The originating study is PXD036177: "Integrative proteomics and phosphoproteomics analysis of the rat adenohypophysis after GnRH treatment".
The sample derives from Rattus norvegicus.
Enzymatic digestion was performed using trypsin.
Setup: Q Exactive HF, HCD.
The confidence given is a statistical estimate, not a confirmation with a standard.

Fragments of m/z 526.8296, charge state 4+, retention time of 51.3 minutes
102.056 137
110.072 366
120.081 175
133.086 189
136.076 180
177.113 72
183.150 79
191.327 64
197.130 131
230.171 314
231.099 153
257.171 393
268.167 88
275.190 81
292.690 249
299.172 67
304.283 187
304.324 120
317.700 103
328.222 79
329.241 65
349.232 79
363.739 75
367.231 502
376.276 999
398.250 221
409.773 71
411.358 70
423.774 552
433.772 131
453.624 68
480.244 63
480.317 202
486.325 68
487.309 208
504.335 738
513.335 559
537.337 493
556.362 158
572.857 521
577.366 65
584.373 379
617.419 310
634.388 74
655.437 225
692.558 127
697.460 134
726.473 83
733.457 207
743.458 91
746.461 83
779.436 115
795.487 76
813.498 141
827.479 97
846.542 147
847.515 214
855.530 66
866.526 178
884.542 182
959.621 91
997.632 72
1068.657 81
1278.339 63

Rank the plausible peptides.
(tmt)-HPIGVLLNAITELQK(tmt)
Chance of being right: 0.99

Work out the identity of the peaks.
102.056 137 imm. E
110.072 366 imm. H
120.081 175 n/a
133.086 189 n/a
136.076 180 n/a
177.113 72 n/a
183.150 79 n/a
191.327 64 n/a
197.130 131 n/a
230.171 314 tag ion
231.099 153 int TE
257.171 393 n/a
268.167 88 int PIG
275.190 81 n/a
292.690 249 n/a
299.172 67 int LNA
304.283 187 n/a
304.324 120 n/a
317.700 103 b4++
328.222 79 n/a
329.241 65 n/a
349.232 79 n/a
363.739 75 n/a
367.231 502 b1
376.276 999 y1
398.250 221 n/a
409.773 71 n/a
411.358 70 n/a
423.774 552 b6++
433.772 131 n/a
453.624 68 n/a
480.244 63 n/a
480.317 202 b7++
486.325 68 y2-H2O
487.309 208 y2-NH3
504.335 738 y2
513.335 559 n/a
537.337 493 b8++
556.362 158 n/a
572.857 521 b9++
577.366 65 b3
584.373 379 n/a
617.419 310 y3
634.388 74 b4
655.437 225 n/a
692.558 127 n/a
697.460 134 n/a
726.473 83 n/a
733.457 207 b5
743.458 91 n/a
746.461 83 y4
779.436 115 n/a
795.487 76 n/a
813.498 141 n/a
827.479 97 n/a
846.542 147 b6
847.515 214 y5
855.530 66 n/a
866.526 178 n/a
884.542 182 n/a
959.621 91 b7
997.632 72 n/a
1068.657 81 n/a
1278.339 63 n/a
Likely co-fragmented peptide: (tmt)-VVAGVASALAHK(tmt) [z=3] - y2 513.335, y3 584.373, b5 655.437, y4 697.460, b6 726.473, y6 855.530, b8 884.542, b9 997.632, b10 1068.657